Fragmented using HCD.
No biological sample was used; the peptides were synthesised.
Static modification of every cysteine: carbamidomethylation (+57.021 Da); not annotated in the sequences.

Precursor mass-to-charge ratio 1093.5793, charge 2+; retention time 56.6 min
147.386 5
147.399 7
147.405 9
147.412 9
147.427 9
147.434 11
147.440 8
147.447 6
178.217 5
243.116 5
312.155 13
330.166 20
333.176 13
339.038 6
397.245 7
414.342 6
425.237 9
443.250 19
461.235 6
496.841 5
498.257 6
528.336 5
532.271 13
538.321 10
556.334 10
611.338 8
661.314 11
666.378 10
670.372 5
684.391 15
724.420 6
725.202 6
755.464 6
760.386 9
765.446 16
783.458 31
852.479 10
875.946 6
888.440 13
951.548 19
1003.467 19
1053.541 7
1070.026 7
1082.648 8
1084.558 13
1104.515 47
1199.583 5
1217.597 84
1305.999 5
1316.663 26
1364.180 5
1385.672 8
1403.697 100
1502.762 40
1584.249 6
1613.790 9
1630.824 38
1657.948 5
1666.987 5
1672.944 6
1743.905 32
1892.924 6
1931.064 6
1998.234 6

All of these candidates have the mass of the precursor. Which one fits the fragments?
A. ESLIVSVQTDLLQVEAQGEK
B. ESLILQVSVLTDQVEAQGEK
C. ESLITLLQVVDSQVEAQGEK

B.

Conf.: high
Ion assignments: 312.155 = b3-H2O+ | 330.166 = b3+ | 333.176 = y3+ | 425.237 = b4-H2O+ | 443.250 = b4+ | 461.235 = y4+ | 528.336 = a5+ | 532.271 = y5+ | 538.321 = b5-H2O+ | 556.334 = b5+ | 661.314 = y6+ | 666.378 = b6-H2O+ | 684.391 = b6+ | 755.464 = a7+ | 760.386 = y7+ | 765.446 = b7-H2O+ | 783.458 = b7+ | 852.479 = b8-H2O+ | 888.440 = y8+ | 951.548 = b9-H2O+ | 1003.467 = y9+ | 1082.648 = b10+ | 1104.515 = y10+ | 1199.583 = y11-H2O+ | 1217.597 = y11+ | 1316.663 = y12+ | 1403.697 = y13+ | 1502.762 = y14+ | 1613.790 = y15-NH3+ | 1630.824 = y15+ | 1743.905 = y16+